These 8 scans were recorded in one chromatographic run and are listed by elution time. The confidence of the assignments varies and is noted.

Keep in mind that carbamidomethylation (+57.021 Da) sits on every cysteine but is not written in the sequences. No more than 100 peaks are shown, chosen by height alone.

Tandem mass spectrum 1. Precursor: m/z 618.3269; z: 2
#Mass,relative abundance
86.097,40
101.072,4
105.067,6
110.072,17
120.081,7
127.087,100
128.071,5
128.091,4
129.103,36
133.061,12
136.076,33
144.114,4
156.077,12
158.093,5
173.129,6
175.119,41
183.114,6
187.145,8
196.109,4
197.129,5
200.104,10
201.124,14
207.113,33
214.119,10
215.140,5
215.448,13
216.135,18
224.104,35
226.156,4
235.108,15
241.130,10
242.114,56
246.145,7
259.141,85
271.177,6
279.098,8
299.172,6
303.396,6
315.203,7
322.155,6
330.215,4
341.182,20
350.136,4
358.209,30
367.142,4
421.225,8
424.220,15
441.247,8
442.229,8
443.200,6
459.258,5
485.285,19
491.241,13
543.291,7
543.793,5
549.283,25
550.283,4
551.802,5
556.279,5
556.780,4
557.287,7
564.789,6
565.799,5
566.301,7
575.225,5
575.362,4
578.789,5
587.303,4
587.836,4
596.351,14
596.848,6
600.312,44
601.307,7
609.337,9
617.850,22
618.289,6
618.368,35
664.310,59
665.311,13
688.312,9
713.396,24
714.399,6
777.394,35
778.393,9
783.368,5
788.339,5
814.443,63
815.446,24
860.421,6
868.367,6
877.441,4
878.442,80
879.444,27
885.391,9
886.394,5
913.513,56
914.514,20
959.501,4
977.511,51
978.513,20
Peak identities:
ion	m/z
y1 +R	175.119
y2 +M[Oxidation]	322.155
y3 +V	421.225
y4 +Q	549.283
y5 +D	664.310
y6 +I	777.394
y7 +T	878.442
y8 +V	977.511
b2 +SK[Carbamyl]	259.141
b3 +V	358.209
b4 +T	459.258
y1-NH3	158.093
y4-CH4SO	485.285
y5-CH4SO	600.312
y6-CH4SO	713.396
y7-CH4SO	814.443
y8-CH4SO	913.513
y8-H2O	959.501
y9-H2O++	565.799
y9-NH3++	566.301
b2-H2O	241.130
b2-NH3	242.114
b3-NH3	341.182
b4-H2O	441.247
b4-NH3	442.229
a3	330.215
int(VT-CO)	173.129
int(VT-H2O)	183.114
int(TI-CO)	187.145
int(TI-H2O)	197.129
int(VT)	201.124
int(TI)	215.140
int(K[Carbamyl]V)	271.177
imm(L/I)	86.097
imm(Q)	101.072
y4 M+1	550.283
y5 M+1	665.311
y6-CH4SO M+1	714.399
y6 M+1	778.393
y7-CH4SO M+1	815.446
y7 M+1	879.444
y8-CH4SO M+1	914.514
y8 M+1	978.513
Proposed sequence: SK[Carbamyl]VTIDQVM[Oxidation]R
Confidence: 0.85

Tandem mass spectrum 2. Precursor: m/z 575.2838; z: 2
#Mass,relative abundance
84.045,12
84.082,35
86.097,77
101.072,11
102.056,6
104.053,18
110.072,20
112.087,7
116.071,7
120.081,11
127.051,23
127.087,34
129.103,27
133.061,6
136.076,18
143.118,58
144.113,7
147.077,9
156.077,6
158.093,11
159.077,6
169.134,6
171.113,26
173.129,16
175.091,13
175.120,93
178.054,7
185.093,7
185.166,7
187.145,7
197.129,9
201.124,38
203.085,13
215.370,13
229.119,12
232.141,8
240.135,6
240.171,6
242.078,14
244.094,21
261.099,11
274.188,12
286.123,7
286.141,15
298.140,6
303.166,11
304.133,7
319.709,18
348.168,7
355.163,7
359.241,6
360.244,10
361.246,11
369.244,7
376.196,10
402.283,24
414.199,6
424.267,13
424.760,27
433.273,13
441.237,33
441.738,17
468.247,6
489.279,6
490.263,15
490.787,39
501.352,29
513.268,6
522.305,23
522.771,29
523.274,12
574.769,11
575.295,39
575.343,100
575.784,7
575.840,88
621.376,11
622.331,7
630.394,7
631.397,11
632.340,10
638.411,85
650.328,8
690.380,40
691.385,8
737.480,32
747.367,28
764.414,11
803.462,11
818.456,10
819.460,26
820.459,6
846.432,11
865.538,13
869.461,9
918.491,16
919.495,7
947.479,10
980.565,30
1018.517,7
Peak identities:
ion	m/z
y1 +R	175.120
y2 +G	232.141
y4 +SG	376.196
y5 +L	489.279
y8 +LDE	846.432
y9 +T	947.479
y10 +A	1018.517
b2 +MA	203.085
b3 +T	304.133
y1-NH3	158.093
b3-H2O	286.123
a2	175.091
imm(E-H2O)	84.045
imm(L/I)	86.097
imm(E)	102.056
imm(M)	104.053
imm(R-NH3)	112.087
Proposed sequence: MATLDELSGGR
Confidence: 0.85
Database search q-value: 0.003 | Source protein: 5,10-methylenetetrahydromethanopterin reductase (mer, A6VI45) | Protein positions: 77-87 | Specificity: one end was not made by the enzyme

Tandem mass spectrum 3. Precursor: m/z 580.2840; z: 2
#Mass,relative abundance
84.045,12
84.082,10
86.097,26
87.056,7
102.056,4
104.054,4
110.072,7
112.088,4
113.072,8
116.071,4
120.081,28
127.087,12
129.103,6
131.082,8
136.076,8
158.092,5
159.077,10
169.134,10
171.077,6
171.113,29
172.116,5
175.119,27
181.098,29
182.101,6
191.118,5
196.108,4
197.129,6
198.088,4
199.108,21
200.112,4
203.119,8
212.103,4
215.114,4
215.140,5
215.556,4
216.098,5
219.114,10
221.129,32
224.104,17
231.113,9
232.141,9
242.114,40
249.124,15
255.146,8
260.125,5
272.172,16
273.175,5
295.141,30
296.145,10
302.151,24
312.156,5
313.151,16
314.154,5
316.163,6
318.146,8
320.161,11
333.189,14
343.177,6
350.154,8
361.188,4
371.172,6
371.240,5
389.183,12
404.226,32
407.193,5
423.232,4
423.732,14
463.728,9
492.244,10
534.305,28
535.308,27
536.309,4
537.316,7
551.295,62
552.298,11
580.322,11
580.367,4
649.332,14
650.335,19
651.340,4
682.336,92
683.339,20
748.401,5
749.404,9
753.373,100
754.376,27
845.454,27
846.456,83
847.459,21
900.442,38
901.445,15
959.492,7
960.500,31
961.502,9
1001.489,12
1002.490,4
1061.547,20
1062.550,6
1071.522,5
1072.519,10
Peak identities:
ion	m/z
y1 +R	175.119
y2 +G	232.141
y3 +T	333.189
y4 +A	404.226
y5 +F	551.295
y6 +M	682.336
y7 +A	753.373
y8 +F	900.442
y9 +T	1001.489
b2 +AS	159.077
b3 +T	260.125
b4 +F	407.193
y1-NH3	158.092
y2-NH3	215.114
y3-NH3	316.163
y9-H2O++	492.244
b3-H2O	242.114
b4-H2O	389.183
a2	131.082
int(TFA-H2O)	302.151
int(TFA)	320.161
int(FAM)	350.154
imm(M)	104.054
imm(R-NH3)	112.088
imm(F)	120.081
y5 M+1	552.298
y6 M+1	683.339
y7 M+1	754.376
y8 M+1	901.445
y9 M+1	1002.490
Proposed sequence: ASTFAMFATGR
Confidence: 0.99
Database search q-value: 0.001 | Specificity: one end was not made by the enzyme

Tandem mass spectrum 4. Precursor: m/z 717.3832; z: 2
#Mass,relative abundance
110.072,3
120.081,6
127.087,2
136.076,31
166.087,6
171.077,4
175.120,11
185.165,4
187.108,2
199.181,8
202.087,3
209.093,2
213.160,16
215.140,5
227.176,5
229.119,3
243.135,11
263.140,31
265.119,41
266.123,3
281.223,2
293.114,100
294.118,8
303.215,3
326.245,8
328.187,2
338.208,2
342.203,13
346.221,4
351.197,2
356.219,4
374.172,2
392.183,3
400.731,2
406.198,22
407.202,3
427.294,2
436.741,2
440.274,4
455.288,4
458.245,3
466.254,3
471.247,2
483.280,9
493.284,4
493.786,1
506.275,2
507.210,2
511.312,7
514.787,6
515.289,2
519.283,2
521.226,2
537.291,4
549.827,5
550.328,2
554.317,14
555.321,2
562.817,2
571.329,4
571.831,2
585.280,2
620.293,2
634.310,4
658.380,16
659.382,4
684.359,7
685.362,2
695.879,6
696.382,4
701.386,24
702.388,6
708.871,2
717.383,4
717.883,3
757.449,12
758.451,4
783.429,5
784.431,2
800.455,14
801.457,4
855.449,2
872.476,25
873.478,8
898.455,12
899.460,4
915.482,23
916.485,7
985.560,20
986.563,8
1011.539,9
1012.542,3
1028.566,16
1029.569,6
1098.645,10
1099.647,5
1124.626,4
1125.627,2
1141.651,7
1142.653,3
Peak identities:
ion	m/z
y1 +R	175.120
y2 +K[Carbamyl]	346.221
y3 +H	483.280
y4 +A	554.317
y5 +F	701.386
y5++	351.197
y6 +V	800.455
y6++	400.731
y7 +D	915.482
y7++	458.245
y8 +L	1028.566
y8++	514.787
y9 +I	1141.651
y9++	571.329
b2 +YE	293.114
b3 +I	406.198
b4 +L	519.283
b5 +D	634.310
y3-NH3	466.254
y4-NH3	537.291
y5-NH3	684.359
y6-NH3	783.429
y7-NH3	898.455
y8-NH3	1011.539
y8-NH3++	506.275
y9-NH3	1124.626
y9-NH3++	562.817
a2	265.119
parent-NH3++	708.871
parent++	717.383
int(IL-CO)	199.181
int(EI-CO)	215.140
int(IL)	227.176
int(LD)	229.119
int(EI)	243.135
int(LDV)	328.187
int(EIL-H2O)	338.208
int(ILD)	342.203
int(EIL)	356.219
int(EILD)	471.247
imm(H)	110.072
imm(F)	120.081
imm(Y)	136.076
a2 M+1	266.123
b2 M+1	294.118
b3 M+1	407.202
y8++ M+1	515.289
y4 M+1	555.321
y9++ M+1	571.831
y5-NH3 M+1	685.362
y5 M+1	702.388
parent++ M+1	717.883
y6-NH3 M+1	784.431
y6 M+1	801.457
y7-NH3 M+1	899.460
y7 M+1	916.485
y8-NH3 M+1	1012.542
y8 M+1	1029.569
y9-NH3 M+1	1125.627
y9 M+1	1142.653
Proposed sequence: YEILDVFAHK[Carbamyl]R
Confidence: 0.90
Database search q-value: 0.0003 | Source protein: Fructose-1,6-bisphosphate aldolase/phosphatase (fbp, A0A2L1C9W3) | Protein positions: 168-178

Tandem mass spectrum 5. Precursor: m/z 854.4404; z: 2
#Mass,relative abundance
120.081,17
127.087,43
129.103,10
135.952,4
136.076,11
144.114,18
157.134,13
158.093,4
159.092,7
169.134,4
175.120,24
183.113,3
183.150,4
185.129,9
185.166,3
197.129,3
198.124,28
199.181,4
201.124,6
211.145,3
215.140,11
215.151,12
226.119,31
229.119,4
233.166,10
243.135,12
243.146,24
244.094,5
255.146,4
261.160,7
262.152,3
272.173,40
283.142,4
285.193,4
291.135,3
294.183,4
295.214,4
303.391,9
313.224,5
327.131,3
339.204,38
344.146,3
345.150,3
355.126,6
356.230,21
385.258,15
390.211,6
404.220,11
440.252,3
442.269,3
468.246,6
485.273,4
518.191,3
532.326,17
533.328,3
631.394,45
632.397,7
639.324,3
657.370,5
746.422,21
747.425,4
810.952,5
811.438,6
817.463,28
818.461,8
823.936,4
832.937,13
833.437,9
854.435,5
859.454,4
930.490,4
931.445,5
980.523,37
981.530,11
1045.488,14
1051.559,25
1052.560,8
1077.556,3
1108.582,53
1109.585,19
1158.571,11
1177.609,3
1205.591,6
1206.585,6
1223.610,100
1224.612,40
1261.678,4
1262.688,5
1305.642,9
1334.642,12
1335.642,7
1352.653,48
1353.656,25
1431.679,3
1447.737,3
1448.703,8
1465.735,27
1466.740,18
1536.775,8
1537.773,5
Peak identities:
ion	m/z
y1 +R	175.120
y2 +P	272.173
y3 +L	385.258
y4 +F	532.326
y5 +V	631.394
y6 +D	746.422
y7 +A	817.463
y8 +Y	980.523
y9 +A	1051.559
y10 +G	1108.582
y11 +D	1223.610
y12 +E	1352.653
y13 +L	1465.735
y14 +A	1536.775
b2 +K[Carbamyl]A	243.146
b3 +L	356.230
b4 +E	485.273
y1-NH3	158.093
y2-NH3	255.146
y11-H2O	1205.591
y12-H2O	1334.642
y13-H2O	1447.737
y13-NH3	1448.703
b2-NH3	226.119
b3-NH3	339.204
b4-NH3	468.246
a1	144.114
a2	215.151
parent++	854.435
int(AL-CO)	157.134
int(LP-CO)	183.150
int(AL)	185.129
int(LP)	211.145
int(LE-CO)	215.140
int(FL-CO)	233.166
int(LE)	243.135
int(DGA)	244.094
int(FL)	261.160
imm(F)	120.081
imm(Y)	136.076
y4 M+1	533.328
y5 M+1	632.397
y6 M+1	747.425
y7 M+1	818.461
y8 M+1	981.530
y9 M+1	1052.560
y10 M+1	1109.585
y11-H2O M+1	1206.585
y11 M+1	1224.612
y12-H2O M+1	1335.642
y12 M+1	1353.656
y13 M+1	1466.740
y14 M+1	1537.773
Proposed sequence: K[Carbamyl]ALEDGAYADVFLPR
Confidence: 0.90

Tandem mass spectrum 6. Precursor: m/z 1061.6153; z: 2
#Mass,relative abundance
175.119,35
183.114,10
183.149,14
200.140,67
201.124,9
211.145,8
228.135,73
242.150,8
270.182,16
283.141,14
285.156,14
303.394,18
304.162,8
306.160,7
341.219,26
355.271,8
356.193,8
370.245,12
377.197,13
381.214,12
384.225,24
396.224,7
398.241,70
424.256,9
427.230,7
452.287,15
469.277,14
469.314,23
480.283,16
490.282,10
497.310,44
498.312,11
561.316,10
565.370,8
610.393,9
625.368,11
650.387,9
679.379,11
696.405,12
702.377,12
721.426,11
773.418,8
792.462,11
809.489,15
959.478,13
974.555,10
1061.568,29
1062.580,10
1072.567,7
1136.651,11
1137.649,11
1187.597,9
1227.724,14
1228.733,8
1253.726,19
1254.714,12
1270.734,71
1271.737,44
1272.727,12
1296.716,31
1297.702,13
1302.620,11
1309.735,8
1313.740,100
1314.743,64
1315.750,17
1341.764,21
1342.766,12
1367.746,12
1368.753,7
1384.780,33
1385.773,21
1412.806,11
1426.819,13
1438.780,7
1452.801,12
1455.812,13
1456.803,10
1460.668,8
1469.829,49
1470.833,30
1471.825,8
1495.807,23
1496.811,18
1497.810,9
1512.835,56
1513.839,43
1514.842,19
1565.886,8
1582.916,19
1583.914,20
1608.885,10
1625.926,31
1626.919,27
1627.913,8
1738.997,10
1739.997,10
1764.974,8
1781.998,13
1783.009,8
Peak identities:
ion	m/z
y1 +R	175.119
y2 +M	306.160
y3 +A	377.197
y4 +I	490.282
y5 +A	561.316
y11	1313.740
y13 +AA	1455.812
y14 +G	1512.835
y17 +GVI	1781.998
b2 +NI	228.135
b3 +I	341.219
b4 +G	398.241
b5 +V	497.310
b6 +I	610.393
b9 +GAA	809.489
b19++	974.555
y12-NH3	1367.746
y13-NH3	1438.780
y14-NH3	1495.807
y15-NH3	1608.885
y17-NH3	1764.974
b4-NH3	381.214
b5-NH3	480.283
b7-NH3	650.387
b8-NH3	721.426
b9-NH3	792.462
a2	200.140
a4	370.245
a5	469.314
int(IGA)	242.150
int(IGV)	270.182
b5 M+1	498.312
y11 M+1	1314.743
y11 M+2	1315.750
y12-NH3 M+1	1368.753
y14-NH3 M+1	1496.811
y14-NH3 M+2	1497.810
y14 M+1	1513.839
y14 M+2	1514.842
y17 M+1	1783.009
Proposed sequence: NIIGVIGAAPEVAKK[Succinyl]AIAMR
Confidence: 0.50
Runners-up: NIIGVIGAAPEVAK[Succinyl]KAIAMR (confidence 0.40)
The doubt is over which residue is modified.

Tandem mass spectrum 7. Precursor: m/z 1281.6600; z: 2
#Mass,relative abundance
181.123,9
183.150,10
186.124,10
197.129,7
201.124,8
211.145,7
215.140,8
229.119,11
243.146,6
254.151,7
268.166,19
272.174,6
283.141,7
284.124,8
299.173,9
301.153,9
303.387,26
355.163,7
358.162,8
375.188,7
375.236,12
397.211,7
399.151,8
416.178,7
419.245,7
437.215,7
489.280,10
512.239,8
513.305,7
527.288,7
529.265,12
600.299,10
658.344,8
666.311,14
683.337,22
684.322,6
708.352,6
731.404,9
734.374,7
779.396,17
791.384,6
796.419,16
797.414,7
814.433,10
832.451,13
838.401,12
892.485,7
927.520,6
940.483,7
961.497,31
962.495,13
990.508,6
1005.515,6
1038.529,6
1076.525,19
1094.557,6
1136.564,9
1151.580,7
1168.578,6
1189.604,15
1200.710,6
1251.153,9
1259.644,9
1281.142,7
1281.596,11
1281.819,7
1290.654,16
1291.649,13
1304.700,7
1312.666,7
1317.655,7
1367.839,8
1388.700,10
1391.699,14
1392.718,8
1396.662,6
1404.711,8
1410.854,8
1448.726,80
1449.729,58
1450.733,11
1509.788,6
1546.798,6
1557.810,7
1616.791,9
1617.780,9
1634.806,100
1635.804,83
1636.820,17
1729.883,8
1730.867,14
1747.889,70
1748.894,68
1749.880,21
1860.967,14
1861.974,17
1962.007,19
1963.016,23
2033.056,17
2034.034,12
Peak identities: nothing assigned
Proposed sequence: unassigned

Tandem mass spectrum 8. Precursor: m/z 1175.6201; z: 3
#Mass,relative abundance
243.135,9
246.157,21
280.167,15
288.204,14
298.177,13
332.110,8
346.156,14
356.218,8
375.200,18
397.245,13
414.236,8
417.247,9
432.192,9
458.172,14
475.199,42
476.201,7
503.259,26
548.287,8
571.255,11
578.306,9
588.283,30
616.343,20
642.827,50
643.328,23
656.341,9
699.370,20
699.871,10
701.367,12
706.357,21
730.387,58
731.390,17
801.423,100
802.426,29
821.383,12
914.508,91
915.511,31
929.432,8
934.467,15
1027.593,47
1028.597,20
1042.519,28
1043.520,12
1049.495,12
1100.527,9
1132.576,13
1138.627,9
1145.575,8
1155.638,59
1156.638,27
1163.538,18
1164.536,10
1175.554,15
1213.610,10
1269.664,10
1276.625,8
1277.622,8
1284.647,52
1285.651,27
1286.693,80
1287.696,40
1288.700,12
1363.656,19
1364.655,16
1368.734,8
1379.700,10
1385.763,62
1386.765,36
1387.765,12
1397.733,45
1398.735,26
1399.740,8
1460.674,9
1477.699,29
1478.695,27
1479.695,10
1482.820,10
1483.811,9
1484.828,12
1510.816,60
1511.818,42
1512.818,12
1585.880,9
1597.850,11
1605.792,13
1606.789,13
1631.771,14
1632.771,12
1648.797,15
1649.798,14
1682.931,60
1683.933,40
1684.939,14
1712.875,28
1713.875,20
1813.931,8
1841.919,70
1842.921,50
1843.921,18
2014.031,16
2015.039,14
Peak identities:
ion	m/z
y2 +AR	246.157
y3 +E	375.200
y4 +Q	503.259
y5 +L	616.343
y6 +N	730.387
y7 +A	801.423
y8 +I	914.508
y9 +L	1027.593
y11 +MQ	1286.693
y12 +V	1385.763
y13 +V	1484.828
y14 +T	1585.880
y15 +P	1682.931
y18 +SDE	2014.031
b9	929.432
b10 +I	1042.519
b11++ +I	578.306
b12 +E	1284.647
b12++	642.827
b13 +L	1397.733
b13++	699.370
b14 +I	1510.816
b15 +S	1597.850
b16 +D	1712.875
b17 +E	1841.919
y10-NH3	1138.627
y11-NH3	1269.664
y12-NH3	1368.734
a14	1482.820
a17	1813.931
int(EI)	243.135
int(PTV-H2O)	280.167
int(PTV)	298.177
int(ESD)	332.110
int(EII)	356.218
int(PTVV)	397.245
int(PTVVMQ)	656.341
b12++ M+1	643.328
b13++ M+1	699.871
y6 M+1	731.390
y7 M+1	802.426
y8 M+1	915.511
y9 M+1	1028.597
b10 M+1	1043.520
b12 M+1	1285.651
y11 M+1	1287.696
y11 M+2	1288.700
y12 M+1	1386.765
y12 M+2	1387.765
b13 M+1	1398.735
b13 M+2	1399.740
a14 M+1	1483.811
b14 M+1	1511.818
b14 M+2	1512.818
y15 M+1	1683.933
y15 M+2	1684.939
b16 M+1	1713.875
b17 M+1	1842.921
b17 M+2	1843.921
y18 M+1	2015.039
Proposed sequence: ALGAESDREIIELISDEPTVVMQLIANLQEAR selected as M+1
Confidence: 0.99
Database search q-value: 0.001

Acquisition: Sample organism: Methanococcus maripaludis. Sample details: strain: JJ (DSM 2067); genome: CP026606; material: cells; medium: McSe medium. The proteins were cleaved with trypsin. Fragmentation: HCD; instrument: Q Exactive.